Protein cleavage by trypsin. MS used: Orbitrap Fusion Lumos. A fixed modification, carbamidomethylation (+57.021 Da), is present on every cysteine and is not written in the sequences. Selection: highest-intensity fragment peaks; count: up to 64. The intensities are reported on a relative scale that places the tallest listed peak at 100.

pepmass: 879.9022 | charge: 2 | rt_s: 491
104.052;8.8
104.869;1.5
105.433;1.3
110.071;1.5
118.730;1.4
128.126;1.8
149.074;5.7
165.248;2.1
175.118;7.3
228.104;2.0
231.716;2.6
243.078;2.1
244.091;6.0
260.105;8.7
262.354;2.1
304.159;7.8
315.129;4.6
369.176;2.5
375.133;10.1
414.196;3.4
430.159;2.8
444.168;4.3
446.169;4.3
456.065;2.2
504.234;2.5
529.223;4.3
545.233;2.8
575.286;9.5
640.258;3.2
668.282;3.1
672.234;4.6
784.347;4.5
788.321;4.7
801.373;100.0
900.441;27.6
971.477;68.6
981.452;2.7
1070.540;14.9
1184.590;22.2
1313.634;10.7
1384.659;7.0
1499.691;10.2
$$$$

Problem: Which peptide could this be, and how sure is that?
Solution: MQDAENVAVPEAAEER
Estimated confidence: very high

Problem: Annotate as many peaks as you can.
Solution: y7 at 801.373, y9 at 971.477, y8 at 900.441, y11 at 1184.590, y10 at 1070.540, y12 at 1313.634, y14 at 1499.691, b3 at 375.133, y5 at 575.286, M immonium at 104.052, b2 at 260.105, y2 at 304.159, y1 at 175.118, y13 at 1384.659, int QD at 244.091, b7 at 788.321, b6-NH3 at 672.234, int QDA at 315.129, y7-NH3 at 784.347, b4 at 446.169, int QDAE at 444.168, int AENV at 414.196, int DAEN at 430.159, y4 at 504.234, int PEAA at 369.176, b2-NH3 at 243.078

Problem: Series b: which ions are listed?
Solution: b2, b3, b4 and b7.

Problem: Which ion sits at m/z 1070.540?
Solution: The ion y10 accounts for m/z 1070.540: the last 10 residues (VAVPEAAEER), charge 1+.

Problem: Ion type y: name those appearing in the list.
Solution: y1, y2, y4, y5, y7, y8, y9, y10, y11, y12, y13 and y14.